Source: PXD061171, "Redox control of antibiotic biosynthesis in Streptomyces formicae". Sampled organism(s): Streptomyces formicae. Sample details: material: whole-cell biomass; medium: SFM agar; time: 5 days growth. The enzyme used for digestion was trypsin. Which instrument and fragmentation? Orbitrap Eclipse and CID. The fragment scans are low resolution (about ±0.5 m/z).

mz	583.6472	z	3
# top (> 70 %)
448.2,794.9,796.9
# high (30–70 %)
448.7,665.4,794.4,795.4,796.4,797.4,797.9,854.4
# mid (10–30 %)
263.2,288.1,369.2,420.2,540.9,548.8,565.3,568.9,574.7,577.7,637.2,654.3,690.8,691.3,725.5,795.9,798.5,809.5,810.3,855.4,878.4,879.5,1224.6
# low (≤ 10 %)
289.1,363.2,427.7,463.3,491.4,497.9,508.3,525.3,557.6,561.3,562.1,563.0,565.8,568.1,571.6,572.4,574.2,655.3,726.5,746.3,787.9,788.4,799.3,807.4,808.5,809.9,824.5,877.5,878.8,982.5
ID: (tmtpro)-DAYAEAGIERPPR - 0.99
Modified residues: a TMTpro tag on the N-terminus
Chemical formula: C70[13C]7H122N20[15N]2O24
Calculated monoisotopic mass: 1747.9178 Da
Matched intensity: 41%
Backbone bonds with an ion: 9 of 12
Observed mass: 1747.920 Da
Residues whose order the peaks leave open: Y3-A4, I8-E9
Identified fragments: 369.2 is y3 | 525.3 is y4 | 263.2 is y4²⁺ | 824.5 is y7 | 448.2 is y8²⁺ | 665.4 is y12²⁺ | 420.2 is b1 | 491.4 is b2 | 725.5 is b4 | 363.2 is b4²⁺ | 854.4 is b5 | 427.7 is b5²⁺ | 982.5 is b7 | 1224.6 is b9 | 690.8 is b10²⁺ | 787.9 is b12²⁺ | 508.3 is y4-NH3 | 807.4 is y7-NH3 | 878.4 is y8-NH3 | 548.8 is y10²⁺ or b8²⁺ | 637.2 is y5-NH3 or b3-NH3 | 654.3 is y5 or b3 | 577.7 is p-H2O³⁺ | 726.5 is b4 M+1 | 808.5 is y7-NH3 M+1 | 855.4 is b5 M+1